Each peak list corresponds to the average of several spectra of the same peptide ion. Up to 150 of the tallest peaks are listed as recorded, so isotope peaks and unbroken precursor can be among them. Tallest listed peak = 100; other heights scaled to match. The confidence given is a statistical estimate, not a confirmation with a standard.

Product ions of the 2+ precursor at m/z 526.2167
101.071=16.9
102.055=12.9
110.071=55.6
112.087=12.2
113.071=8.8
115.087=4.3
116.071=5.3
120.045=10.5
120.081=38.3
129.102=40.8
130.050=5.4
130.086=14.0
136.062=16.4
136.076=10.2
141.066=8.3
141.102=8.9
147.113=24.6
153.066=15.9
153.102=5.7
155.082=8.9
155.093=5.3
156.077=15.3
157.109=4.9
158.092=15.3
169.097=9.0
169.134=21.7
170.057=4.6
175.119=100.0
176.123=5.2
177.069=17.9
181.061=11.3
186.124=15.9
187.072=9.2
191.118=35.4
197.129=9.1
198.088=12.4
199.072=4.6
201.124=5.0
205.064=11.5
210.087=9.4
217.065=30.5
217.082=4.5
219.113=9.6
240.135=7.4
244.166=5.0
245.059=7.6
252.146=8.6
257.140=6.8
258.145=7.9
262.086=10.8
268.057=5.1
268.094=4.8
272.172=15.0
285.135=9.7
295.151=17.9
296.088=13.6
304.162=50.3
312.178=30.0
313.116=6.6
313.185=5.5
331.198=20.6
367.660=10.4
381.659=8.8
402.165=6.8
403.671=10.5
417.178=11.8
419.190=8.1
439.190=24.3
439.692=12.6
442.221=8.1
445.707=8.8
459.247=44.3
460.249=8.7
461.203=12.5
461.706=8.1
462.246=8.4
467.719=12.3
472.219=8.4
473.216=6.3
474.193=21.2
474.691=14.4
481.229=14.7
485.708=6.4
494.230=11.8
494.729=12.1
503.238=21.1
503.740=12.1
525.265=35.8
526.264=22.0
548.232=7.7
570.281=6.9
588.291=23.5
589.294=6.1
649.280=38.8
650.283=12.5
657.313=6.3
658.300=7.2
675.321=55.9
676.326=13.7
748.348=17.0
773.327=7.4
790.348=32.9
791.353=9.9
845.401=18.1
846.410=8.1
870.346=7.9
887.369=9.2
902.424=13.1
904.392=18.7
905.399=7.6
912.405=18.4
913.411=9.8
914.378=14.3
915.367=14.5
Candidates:
* M[Oxidation]NDSEFHR (prob. 99%)
Mods: oxidation on M1
Matched intensity: 35%
Bonds covered: 7 of 7
Assigned peaks: 175.119: y1+, 675.321: y5+, 110.071: imm. H, 459.247: y3+, 120.081: imm. F, 790.348: y6+, 312.178: y2+, 588.291: y4+, 904.392: y7+, 295.151: y2-NH3+, 158.092: y1-NH3+, 676.326: y5+ isotope, 102.055: imm. E, 198.088: b2-CH4SO+, 112.087: imm. R-NH3, 262.086: b2+, 791.353: y6+ isotope, 887.369: y7-NH3+, 460.249: y3+ isotope, 442.221: y3-NH3+, 245.059: b2-NH3+, 905.399: y7+ isotope, 773.327: y6-NH3+, 658.300: y5-NH3+, 570.281: y4-H2O+, 313.116: b3-CH4SO+, 657.313: y5-H2O+, 589.294: y4+ isotope, 313.185: y2+ isotope, 176.123: y1+ isotope, 157.109: y1-H2O+

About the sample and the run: Sample origin: Escherichia coli. Method used for fragmentation: HCD.